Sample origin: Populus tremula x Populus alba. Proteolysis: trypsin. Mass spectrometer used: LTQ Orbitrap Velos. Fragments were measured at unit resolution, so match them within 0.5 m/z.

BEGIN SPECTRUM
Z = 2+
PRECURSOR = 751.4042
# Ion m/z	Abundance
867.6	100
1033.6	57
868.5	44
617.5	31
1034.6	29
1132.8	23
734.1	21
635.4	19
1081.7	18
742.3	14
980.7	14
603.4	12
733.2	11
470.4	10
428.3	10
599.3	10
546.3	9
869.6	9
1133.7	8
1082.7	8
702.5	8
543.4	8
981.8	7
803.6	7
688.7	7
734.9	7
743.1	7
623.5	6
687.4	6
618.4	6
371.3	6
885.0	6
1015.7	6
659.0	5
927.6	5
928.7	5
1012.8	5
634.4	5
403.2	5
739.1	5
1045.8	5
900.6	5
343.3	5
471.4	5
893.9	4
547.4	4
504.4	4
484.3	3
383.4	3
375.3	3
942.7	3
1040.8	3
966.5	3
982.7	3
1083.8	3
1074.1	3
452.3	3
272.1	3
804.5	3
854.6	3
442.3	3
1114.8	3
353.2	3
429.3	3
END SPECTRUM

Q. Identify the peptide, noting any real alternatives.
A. YASVTLPQVDGPVR (high, 99%)

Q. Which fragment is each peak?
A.
371.3 y3
403.2 b4-H2O
428.3 y4
429.3 y4 13C
504.4 b5-H2O
543.4 y5
617.5 b6-H2O
635.4 b6
742.3 p-H2O++
867.6 y8
868.5 y8 13C
980.7 y9
981.8 y9 13C
1081.7 y10
1082.7 y10 13C